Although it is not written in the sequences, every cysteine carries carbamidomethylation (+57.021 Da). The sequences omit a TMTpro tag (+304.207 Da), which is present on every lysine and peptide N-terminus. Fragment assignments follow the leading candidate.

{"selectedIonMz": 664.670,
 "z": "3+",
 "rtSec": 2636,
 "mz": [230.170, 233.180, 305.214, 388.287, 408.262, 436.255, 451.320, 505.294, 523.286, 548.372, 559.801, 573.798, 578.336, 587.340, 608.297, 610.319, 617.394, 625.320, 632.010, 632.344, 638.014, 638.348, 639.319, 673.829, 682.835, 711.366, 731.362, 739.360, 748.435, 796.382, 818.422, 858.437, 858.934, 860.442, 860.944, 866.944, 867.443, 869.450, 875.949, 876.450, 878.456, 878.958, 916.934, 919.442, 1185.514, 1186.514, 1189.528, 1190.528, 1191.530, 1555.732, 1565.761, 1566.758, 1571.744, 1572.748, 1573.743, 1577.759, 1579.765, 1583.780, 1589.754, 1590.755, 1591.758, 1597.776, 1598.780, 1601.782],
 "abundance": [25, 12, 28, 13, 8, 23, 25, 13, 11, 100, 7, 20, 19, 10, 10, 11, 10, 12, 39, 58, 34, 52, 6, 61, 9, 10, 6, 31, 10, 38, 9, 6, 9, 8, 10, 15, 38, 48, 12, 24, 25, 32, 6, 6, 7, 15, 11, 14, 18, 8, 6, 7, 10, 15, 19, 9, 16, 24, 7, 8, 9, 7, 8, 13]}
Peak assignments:
| m/z | ion |
|---|---|
| 451.320 | y1 +K |
| 548.372 | y2 +P |
| 436.255 | b1 +M |
| 523.286 | b2 +S |
| 610.319 | b3 +S |
| 739.360 | b4 +E |
| 796.382 | b5 +G |
| 573.798 | b8(2+) +PPR |
| 639.319 | b9(2+) +M |
| 617.394 | y3-H3PO4 |
| 748.435 | y4-H3PO4 |
| 578.336 | y8-H3PO4(2+) |
| 682.835 | y9-H2O(2+) |
| 673.829 | b10-H3PO4(2+) |
| 408.262 | a1 |
| 711.366 | a4 |
| 632.010 | prec-H3PO4(3+) |
| 305.214 | intact tag |
| 632.344 | prec-H3PO4(3+) isotope |
Peptide matches:
1) MSSEGPPRMS[Phospho]PK, 99%
PTMs: phosphorylation on S10
Monoisotopic mass: 1990.9867 Da
Intensity explained: 43%
Backbone bonds with an ion: 9 of 11
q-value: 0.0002
Organism: Homo sapiens
Residues the ladder does not order: P6-R8

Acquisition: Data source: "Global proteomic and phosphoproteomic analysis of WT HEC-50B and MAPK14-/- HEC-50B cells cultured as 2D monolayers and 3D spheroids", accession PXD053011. Taxonomy: Homo sapiens. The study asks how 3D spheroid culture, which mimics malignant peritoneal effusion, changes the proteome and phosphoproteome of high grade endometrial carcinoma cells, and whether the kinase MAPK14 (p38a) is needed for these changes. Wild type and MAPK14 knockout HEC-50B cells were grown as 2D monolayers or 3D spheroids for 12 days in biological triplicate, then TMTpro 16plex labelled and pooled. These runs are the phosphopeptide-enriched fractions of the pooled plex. Recorded for this sample: strain: HEC-50B; material: cells; time: 12 days culture; extract: phosphopeptides (Fe-NTA enrichment); mixed conditions: wild type and MAPK14 knockout, 2D monolayer and 3D spheroid; fraction: 1. The protein sample was treated with trypsin for digestion. MS instrument: Orbitrap Exploris 480 | fragmentation: HCD.